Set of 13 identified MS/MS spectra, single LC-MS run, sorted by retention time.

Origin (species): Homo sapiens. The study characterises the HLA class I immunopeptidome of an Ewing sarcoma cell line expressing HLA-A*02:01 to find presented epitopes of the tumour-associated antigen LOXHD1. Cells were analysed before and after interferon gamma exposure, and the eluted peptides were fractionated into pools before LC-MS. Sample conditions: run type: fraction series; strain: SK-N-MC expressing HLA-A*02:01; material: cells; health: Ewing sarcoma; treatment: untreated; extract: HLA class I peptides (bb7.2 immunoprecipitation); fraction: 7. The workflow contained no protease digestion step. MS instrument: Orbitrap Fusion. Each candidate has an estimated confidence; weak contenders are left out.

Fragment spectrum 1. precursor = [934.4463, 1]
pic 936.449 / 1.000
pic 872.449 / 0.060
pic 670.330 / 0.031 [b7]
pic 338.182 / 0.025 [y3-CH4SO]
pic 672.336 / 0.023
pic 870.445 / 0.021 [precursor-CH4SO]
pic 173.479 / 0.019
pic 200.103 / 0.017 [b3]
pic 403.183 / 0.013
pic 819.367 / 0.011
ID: AAGAYVHM(+15.99)V
Probability correct: 0.90

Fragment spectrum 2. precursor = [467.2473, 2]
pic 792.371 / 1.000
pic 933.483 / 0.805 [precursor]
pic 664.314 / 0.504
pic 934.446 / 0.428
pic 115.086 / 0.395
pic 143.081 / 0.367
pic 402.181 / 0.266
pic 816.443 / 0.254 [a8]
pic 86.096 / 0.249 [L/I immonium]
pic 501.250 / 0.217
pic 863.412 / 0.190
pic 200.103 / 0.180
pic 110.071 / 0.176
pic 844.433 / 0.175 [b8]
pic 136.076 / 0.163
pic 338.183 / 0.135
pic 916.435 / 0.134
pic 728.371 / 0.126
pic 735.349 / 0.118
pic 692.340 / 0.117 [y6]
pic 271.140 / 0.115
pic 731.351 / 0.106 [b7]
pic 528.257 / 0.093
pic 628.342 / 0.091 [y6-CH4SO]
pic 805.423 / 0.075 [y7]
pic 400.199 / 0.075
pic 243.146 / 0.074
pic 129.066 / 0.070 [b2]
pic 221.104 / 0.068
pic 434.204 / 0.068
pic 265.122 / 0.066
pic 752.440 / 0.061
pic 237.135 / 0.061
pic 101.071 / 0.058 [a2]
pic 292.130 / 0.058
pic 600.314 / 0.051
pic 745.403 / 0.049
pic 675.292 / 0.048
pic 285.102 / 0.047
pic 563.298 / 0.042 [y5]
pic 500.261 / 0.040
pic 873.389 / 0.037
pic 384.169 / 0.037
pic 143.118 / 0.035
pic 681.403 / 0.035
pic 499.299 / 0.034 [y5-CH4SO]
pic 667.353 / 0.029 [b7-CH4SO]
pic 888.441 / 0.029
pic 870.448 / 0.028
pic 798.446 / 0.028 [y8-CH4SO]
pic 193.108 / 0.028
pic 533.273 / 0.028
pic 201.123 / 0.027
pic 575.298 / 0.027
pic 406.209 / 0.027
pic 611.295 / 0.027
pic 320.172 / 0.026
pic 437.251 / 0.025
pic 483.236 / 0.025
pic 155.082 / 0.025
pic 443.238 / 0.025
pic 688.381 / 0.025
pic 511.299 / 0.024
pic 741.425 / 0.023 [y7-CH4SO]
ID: AGIERM(+15.99)GLA
Probability correct: 0.90
Probably mixed in: AAGAYVHM(+15.99)V, charge 2, m/z 467.72; its peaks: 143.081 (b2), 200.103 (b3), 265.122 (y2), 271.140 (b4), 402.181 (y3), 434.204 (b5), 501.250 (y4), 533.273 (b6), 664.314 (y5), 735.349 (y6), 792.371 (y7), 863.412 (y8)

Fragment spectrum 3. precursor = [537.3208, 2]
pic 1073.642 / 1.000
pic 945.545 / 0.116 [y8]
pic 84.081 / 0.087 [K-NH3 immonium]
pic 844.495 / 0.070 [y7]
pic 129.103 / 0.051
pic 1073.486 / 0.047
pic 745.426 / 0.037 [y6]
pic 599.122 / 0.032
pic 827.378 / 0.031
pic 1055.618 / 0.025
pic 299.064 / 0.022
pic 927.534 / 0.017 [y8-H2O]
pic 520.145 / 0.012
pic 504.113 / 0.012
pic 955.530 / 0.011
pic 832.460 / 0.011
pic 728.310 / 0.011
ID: KTVNERITL
Probability correct: 0.90

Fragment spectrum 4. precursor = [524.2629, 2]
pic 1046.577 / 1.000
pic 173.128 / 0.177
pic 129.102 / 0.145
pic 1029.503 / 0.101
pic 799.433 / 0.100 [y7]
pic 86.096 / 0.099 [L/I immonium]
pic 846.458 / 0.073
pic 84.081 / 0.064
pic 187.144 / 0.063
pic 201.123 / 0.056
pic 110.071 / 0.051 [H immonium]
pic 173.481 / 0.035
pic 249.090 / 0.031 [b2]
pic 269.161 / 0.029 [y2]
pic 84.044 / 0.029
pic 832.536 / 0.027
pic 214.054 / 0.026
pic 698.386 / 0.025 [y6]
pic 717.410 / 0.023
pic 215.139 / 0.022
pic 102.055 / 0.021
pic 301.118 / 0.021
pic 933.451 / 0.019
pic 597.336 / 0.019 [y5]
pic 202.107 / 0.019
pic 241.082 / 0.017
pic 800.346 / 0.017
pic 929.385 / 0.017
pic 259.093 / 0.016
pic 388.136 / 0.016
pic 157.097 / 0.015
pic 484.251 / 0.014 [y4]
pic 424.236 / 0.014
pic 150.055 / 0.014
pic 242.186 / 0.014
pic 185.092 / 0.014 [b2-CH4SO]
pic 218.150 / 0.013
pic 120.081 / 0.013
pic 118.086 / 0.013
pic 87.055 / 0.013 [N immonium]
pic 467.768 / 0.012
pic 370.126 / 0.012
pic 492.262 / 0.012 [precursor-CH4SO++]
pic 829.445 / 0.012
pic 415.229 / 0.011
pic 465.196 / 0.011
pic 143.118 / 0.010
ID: TM(+15.99)TTINTHL
Probability correct: 0.90

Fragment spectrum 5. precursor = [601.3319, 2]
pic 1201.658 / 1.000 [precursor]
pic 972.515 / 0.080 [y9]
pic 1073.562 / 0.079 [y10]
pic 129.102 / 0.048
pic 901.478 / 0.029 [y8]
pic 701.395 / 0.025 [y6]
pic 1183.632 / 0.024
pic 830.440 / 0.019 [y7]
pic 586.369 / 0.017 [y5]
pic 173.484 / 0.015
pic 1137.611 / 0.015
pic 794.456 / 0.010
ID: KTAAEDAIRNL
Probability correct: 0.99

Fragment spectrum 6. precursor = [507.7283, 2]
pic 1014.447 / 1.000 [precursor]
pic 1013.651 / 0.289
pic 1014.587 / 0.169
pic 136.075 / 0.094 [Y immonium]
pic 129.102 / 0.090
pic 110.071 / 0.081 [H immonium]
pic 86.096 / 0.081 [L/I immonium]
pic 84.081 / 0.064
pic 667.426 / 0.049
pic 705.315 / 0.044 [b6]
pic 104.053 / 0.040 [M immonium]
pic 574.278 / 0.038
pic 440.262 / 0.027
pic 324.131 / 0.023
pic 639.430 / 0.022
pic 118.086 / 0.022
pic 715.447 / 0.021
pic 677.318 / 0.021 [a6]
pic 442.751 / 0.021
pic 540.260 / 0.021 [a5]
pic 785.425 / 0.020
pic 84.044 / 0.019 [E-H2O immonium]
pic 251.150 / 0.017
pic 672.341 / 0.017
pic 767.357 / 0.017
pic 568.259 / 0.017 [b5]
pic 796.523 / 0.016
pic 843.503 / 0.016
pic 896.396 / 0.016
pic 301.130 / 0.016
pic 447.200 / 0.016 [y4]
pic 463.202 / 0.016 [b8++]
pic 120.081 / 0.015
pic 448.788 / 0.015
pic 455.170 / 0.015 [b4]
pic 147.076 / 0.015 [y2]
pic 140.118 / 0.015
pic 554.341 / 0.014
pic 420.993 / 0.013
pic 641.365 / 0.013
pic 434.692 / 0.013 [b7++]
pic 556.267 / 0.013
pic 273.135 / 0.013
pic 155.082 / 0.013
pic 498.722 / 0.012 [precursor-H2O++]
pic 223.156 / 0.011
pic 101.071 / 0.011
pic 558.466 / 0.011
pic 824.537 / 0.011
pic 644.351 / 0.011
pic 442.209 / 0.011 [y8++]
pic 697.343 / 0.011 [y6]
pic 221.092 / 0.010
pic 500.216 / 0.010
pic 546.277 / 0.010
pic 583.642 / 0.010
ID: MGEHIHYGA
Probability correct: 0.99

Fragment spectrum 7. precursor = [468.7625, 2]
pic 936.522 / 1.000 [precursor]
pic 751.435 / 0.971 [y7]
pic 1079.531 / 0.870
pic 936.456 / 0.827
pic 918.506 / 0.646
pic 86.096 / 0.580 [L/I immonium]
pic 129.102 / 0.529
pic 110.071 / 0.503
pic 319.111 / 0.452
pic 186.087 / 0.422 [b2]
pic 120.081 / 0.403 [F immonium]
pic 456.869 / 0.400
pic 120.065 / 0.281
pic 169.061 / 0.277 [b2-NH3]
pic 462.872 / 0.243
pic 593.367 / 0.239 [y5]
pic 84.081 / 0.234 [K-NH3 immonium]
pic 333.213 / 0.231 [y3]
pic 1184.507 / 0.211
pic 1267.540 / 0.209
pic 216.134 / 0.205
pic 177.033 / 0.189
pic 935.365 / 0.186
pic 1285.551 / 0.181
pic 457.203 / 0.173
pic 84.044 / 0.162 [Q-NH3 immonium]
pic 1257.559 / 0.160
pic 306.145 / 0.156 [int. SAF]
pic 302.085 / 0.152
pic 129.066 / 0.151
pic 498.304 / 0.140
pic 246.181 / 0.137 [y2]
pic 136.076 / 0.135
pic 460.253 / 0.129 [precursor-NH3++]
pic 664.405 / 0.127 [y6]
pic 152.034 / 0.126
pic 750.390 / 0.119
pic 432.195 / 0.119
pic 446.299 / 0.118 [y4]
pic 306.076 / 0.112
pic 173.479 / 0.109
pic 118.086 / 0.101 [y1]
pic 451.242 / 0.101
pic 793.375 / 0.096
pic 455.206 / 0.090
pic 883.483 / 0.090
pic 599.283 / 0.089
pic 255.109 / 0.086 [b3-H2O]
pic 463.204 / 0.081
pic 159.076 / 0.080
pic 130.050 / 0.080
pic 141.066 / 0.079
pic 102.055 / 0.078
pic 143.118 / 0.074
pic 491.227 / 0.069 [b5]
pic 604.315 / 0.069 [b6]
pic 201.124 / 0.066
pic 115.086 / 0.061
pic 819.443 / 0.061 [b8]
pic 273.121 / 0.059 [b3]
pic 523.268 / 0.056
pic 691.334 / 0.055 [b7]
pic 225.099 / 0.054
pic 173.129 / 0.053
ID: GQSAFISKV
Probability correct: 0.99

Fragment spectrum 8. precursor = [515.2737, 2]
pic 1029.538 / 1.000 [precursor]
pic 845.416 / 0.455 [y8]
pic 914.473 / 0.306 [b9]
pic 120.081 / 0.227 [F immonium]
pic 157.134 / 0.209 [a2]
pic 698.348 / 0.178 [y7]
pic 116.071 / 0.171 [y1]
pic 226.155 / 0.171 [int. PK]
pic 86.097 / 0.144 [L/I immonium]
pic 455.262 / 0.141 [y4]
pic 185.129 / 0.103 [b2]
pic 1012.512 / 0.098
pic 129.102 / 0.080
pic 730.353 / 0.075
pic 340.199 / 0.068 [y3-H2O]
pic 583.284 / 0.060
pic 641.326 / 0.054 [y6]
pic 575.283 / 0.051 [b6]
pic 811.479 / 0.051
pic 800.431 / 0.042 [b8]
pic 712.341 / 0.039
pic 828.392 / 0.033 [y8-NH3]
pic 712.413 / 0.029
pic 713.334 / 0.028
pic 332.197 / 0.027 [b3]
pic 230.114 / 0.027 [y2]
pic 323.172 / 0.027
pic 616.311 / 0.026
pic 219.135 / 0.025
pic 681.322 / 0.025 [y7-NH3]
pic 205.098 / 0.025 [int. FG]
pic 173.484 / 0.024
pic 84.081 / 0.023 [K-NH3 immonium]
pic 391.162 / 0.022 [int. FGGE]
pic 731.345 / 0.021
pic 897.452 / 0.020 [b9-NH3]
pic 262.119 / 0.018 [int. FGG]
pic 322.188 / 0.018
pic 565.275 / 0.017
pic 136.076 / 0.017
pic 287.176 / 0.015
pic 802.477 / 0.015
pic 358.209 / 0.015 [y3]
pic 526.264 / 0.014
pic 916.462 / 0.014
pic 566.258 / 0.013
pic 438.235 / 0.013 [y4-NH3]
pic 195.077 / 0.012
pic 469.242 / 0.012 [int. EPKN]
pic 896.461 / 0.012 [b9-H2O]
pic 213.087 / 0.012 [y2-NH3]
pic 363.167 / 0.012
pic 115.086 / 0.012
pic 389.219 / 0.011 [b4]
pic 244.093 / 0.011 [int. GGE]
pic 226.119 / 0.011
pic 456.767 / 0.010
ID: ALFGGEPKNP
Probability correct: 0.99

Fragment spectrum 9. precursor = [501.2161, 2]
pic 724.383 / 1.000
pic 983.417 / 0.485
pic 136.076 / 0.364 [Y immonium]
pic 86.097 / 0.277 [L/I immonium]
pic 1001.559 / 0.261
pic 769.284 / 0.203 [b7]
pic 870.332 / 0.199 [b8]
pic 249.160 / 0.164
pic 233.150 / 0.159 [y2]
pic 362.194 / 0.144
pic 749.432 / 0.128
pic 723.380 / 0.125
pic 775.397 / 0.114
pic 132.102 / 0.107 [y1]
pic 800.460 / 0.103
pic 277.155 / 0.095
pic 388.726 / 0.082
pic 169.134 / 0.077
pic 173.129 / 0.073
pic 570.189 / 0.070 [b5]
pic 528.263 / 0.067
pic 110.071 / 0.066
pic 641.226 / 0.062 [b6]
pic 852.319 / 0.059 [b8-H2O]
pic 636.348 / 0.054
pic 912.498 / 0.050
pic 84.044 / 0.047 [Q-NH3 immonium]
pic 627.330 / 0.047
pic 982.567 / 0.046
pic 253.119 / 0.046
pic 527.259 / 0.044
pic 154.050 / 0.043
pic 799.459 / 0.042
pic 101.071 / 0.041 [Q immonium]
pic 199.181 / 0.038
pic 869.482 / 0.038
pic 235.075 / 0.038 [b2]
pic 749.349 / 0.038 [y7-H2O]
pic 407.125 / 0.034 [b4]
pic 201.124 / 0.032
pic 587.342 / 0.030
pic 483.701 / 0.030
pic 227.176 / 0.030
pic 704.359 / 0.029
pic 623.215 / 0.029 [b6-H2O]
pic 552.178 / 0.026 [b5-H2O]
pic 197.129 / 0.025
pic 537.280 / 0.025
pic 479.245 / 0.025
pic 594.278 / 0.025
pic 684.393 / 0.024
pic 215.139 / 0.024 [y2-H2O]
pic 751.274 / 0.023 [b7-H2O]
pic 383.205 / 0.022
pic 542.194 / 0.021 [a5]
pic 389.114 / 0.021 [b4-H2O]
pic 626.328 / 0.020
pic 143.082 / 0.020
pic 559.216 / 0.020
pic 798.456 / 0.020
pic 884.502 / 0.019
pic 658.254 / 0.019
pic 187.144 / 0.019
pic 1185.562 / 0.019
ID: SM(+15.99)GDYAQTL
Probability correct: 0.99

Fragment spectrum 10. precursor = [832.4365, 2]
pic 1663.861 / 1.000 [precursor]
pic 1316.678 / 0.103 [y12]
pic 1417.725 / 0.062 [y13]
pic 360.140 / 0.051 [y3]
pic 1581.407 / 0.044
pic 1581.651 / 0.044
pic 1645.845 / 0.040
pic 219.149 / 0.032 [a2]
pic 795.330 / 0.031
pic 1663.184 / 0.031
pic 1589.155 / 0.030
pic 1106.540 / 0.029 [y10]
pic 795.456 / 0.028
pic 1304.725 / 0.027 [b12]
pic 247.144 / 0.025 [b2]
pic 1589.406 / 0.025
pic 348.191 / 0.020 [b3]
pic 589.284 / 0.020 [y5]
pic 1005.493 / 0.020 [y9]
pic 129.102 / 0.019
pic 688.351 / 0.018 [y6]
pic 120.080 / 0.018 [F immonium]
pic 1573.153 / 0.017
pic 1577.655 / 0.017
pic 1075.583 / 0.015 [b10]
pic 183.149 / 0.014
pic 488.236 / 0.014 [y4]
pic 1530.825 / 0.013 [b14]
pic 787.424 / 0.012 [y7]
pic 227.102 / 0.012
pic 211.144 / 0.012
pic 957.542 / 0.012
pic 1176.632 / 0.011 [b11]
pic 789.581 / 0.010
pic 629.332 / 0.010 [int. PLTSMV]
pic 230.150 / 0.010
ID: FVTPLTSMVVTKPED
Probability correct: 0.99

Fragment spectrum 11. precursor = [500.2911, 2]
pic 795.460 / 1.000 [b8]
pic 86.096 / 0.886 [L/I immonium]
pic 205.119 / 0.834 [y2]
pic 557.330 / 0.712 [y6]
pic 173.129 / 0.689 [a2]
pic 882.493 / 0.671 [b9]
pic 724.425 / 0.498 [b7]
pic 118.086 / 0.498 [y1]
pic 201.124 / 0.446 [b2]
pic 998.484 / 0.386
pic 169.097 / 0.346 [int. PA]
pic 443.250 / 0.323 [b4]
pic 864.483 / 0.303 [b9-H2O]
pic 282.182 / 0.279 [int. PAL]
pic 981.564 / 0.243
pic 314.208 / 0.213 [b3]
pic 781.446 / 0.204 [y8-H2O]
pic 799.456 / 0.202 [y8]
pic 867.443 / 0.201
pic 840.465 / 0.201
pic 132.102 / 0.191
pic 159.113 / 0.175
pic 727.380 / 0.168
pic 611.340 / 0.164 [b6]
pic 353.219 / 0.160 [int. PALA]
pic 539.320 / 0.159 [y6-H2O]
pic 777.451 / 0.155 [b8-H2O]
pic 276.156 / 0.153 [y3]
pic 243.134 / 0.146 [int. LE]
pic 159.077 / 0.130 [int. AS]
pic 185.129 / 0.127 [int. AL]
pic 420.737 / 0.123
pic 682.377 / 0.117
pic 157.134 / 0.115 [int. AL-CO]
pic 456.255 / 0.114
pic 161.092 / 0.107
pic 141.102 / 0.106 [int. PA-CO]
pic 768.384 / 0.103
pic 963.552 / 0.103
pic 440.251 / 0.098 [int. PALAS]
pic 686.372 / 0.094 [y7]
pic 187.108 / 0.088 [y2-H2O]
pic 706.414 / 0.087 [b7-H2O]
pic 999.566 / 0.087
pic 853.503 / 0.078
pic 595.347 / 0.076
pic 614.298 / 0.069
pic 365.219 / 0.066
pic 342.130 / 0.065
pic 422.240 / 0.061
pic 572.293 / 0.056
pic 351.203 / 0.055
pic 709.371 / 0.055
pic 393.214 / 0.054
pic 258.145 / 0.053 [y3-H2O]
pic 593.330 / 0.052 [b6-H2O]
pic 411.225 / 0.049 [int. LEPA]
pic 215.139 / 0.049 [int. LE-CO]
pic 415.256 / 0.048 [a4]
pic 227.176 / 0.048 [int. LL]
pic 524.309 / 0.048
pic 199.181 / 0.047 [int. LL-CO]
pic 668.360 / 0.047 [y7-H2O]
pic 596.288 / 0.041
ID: SLLEPALASV
Probability correct: 0.99

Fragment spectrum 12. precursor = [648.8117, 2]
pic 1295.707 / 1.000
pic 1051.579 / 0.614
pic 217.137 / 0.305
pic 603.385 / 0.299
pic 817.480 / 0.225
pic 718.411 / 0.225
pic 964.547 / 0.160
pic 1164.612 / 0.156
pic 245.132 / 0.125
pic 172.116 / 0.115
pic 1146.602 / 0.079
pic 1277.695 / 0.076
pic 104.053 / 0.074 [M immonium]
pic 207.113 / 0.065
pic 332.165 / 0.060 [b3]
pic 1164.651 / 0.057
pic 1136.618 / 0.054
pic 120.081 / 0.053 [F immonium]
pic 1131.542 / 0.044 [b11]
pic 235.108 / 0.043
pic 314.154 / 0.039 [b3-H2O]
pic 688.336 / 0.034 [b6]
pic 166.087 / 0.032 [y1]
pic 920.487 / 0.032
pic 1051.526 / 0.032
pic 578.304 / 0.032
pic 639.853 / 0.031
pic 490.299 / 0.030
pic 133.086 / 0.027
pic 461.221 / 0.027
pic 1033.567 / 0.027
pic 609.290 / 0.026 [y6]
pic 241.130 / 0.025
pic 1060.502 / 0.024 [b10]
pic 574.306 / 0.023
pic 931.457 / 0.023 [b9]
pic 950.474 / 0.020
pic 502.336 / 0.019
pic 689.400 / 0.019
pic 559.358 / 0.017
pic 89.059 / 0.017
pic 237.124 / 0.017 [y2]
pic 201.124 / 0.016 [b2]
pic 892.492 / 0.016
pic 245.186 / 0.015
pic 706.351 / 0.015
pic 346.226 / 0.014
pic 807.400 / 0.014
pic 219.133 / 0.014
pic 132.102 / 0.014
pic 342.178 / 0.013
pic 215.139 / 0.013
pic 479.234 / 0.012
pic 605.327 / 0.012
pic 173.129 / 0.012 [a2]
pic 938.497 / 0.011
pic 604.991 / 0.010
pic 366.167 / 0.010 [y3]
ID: SLMEQVSGVEAF
Probability correct: 0.90
Probably mixed in: MLSFVDTRTLL, charge 2, m/z 648.36; its peaks: 132.102 (y1), 245.132 (b2), 245.186 (y2), 479.234 (b4), 502.336 (y4), 578.304 (b5), 603.385 (y5), 718.411 (y6), 817.480 (y7), 950.474 (b8), 964.547 (y8), 1051.526 (b9), 1051.579 (y9), 1164.612 (b10)

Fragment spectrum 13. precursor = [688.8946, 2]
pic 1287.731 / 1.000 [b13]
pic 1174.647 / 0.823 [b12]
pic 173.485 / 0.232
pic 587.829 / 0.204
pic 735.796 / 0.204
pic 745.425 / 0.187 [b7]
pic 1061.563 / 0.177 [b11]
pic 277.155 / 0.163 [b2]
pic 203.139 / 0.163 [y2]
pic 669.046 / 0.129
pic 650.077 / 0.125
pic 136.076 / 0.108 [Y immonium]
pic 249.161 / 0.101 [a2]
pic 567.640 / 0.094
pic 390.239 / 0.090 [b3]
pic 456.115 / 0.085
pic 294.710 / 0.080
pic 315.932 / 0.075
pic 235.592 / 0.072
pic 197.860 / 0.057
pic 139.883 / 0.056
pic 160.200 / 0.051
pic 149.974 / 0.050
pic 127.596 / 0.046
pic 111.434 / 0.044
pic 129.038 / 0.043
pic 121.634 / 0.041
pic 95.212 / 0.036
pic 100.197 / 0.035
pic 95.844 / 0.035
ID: YILNAGLSTGALIA
Probability correct: 0.90